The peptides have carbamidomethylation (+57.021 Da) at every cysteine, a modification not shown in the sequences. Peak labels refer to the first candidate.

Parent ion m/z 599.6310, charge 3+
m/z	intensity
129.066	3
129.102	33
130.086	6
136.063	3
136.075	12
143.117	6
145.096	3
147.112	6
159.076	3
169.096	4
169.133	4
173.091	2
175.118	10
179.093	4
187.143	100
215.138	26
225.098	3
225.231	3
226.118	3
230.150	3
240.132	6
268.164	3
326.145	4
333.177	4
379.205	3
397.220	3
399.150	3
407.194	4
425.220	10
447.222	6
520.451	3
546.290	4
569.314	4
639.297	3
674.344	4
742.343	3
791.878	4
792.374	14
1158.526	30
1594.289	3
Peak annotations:
mz,ion
147.112,y1
333.177,y3
447.222,y4
546.290,y5
674.344,y7
1158.526,y12
742.343,y15^2
791.878,y16^2
215.138,b2
129.102,y1-H2O
130.086,y1-NH3
639.297,y13-H2O^2
187.143,a2
129.066,int. GA
159.076,int. SA
225.098,int. SH
326.145,int. TSH
Best match: TLVTSHPSANDGAVNGEK
ID confidence: highly likely
Mods: none | Chemical formula: C74H121N23O29 | Calculated mass: 1795.8701 Da | Explained intensity: 69% | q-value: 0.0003 | Source protein: Uncharacterized protein (PTTT1_LOCUS40318, A0A8J9XAE4) | Residues the ladder does not order: T1-L2, T4-H6, P7-D11, G12-A13, G16-E17

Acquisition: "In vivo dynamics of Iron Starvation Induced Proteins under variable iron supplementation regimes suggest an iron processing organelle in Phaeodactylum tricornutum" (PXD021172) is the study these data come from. The sample originates from Phaeodactylum tricornutum. Sample details: material: cells. The digesting enzyme was trypsin. Run on Q Exactive Plus.